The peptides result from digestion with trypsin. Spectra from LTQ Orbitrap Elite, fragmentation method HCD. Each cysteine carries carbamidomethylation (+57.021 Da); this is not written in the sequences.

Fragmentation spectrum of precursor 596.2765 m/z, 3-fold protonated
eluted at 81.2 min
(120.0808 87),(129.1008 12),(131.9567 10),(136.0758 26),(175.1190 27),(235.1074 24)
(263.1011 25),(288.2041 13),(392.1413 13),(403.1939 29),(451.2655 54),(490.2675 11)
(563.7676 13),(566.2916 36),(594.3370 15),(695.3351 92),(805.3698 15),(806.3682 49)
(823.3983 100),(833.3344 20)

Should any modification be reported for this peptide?
No, there is none to report.

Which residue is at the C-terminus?
Arginine (R)

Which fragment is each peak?
| m/z | ion |
|---|---|
| 120.0808 | F immonium |
| 136.0758 | Y immonium |
| 175.1190 | y1 |
| 235.1074 | a2 |
| 263.1011 | b2 |
| 288.2041 | y2 |
| 392.1413 | b3 |
| 403.1939 | y6-H2O 2+ |
| 451.2655 | y3 |
| 566.2916 | y4 |
| 695.3351 | y5 |
| 805.3698 | y6-H2O |
| 806.3682 | y6-NH3 |
| 823.3983 | y6 |
| 833.3344 | b8-H2O |

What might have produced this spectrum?
FDEEATGTIQEDYLR [0.99]

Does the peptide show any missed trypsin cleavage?
Zero.